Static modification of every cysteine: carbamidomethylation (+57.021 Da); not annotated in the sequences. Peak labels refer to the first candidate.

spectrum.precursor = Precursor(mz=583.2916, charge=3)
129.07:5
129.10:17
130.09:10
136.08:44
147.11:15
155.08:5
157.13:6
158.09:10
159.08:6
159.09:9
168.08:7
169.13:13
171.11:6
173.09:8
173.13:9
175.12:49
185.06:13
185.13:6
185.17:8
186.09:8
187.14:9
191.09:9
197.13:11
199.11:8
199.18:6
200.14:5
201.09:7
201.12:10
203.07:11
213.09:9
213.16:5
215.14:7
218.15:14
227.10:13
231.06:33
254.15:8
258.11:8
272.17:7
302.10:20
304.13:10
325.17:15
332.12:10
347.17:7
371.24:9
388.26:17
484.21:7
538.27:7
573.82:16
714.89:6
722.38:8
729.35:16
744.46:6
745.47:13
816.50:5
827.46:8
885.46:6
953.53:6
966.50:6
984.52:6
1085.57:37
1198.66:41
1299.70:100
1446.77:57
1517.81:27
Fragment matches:
| m/z | ion |
|---|---|
| 175.12 | y1 |
| 347.17 | y3 |
| 729.35 | y7 |
| 885.46 | y8 |
| 984.52 | y9 |
| 1085.57 | y10 |
| 1198.66 | y11 |
| 1299.70 | y12 |
| 1446.77 | y13 |
| 1517.81 | y14 |
| 231.06 | b2 |
| 302.10 | b3 |
| 158.09 | y1-NH3 |
| 714.89 | y13-H2O++ |
| 203.07 | a2 |
| 155.08 | internal PG |
| 173.13 | internal TV-CO |
| 187.14 | internal TI-CO |
| 197.13 | internal TI-H2O |
| 201.12 | internal TV |
| 215.14 | internal TI |
Match: DDAFTITVRPGVEGDR
Posterior probability: 0.99
Alternative assignments: -
Calculated monoisotopic mass: 1746.8537 Da | Precursor error: -0.4 ppm | Matched intensity: 53% | Bonds covered: 10 of 15 | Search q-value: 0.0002 | Source protein: Pyruvate kinase (pyk2, A0ABY3Z8J8) | Organism: Streptomyces rimosus | Observed mass: 1746.853 Da

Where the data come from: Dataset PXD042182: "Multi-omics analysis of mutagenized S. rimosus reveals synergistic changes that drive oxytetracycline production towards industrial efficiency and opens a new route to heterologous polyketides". Species of origin: Streptomyces rimosus subsp. rimosus. The sample: material: cells. Enzyme used for proteolysis: trypsin. What were the spectra measured on? Q Exactive HF. Processing: isotope clusters collapsed and converted to charge 1; other peaks left as measured.